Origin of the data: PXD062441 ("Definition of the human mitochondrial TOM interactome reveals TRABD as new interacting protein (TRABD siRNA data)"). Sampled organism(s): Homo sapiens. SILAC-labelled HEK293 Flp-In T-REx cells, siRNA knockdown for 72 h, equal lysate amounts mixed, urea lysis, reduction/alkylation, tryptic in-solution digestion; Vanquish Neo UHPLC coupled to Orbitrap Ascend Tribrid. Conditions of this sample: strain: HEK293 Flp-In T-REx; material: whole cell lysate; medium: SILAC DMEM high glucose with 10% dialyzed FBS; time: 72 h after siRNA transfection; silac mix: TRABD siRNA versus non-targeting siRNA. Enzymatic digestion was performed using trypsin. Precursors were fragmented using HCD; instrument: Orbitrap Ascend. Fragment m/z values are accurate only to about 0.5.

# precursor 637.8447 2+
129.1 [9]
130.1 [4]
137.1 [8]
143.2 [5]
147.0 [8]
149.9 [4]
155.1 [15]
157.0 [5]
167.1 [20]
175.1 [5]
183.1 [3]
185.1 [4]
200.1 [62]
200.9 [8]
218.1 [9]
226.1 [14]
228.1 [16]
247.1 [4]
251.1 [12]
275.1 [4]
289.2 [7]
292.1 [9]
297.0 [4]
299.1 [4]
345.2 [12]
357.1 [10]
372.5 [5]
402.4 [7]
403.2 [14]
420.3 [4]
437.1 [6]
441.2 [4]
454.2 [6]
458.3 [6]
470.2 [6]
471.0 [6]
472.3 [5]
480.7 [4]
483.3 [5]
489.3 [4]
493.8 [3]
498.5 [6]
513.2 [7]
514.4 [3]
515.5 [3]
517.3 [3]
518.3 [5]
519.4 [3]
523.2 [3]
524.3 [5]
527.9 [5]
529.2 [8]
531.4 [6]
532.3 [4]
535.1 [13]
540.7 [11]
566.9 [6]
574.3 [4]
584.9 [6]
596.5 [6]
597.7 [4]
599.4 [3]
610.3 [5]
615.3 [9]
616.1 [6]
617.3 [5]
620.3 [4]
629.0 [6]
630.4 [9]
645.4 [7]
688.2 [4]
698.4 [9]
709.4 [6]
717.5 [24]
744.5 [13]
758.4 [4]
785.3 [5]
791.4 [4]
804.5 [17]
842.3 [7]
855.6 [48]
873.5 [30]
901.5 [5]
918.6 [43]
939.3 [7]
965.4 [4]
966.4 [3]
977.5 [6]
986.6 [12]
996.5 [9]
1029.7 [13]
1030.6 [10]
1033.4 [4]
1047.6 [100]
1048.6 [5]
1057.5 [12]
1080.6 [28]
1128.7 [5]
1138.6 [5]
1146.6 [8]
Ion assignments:
- 218.1: y2 +AK
- 289.2: y3 +A
- 531.4: y5 +EL
- 630.4: y6 +V
- 855.6: y9 +PGA
- 1080.6: y11 +PQ
- 292.1: b2 +H(+57.02)P
- 420.3: b3 +Q
- 517.3: b4 +P
- 574.3: b5 +G
- 645.4: b6 +A
- 744.5: b7 +V
- 873.5: b8 +E
- 986.6: b9 +L
- 1057.5: b10 +A
- 1128.7: b11 +A
- 129.1: y1-H2O
- 200.1: y2-H2O
- 403.2: b3-NH3
- 167.1: a1
- 489.3: a4
Best hit: H(+57.02)PQPGAVELAAK - 0.65; else (+57.02)-HPQPGAVELAAK - 0.25
Taxon: Homo sapiens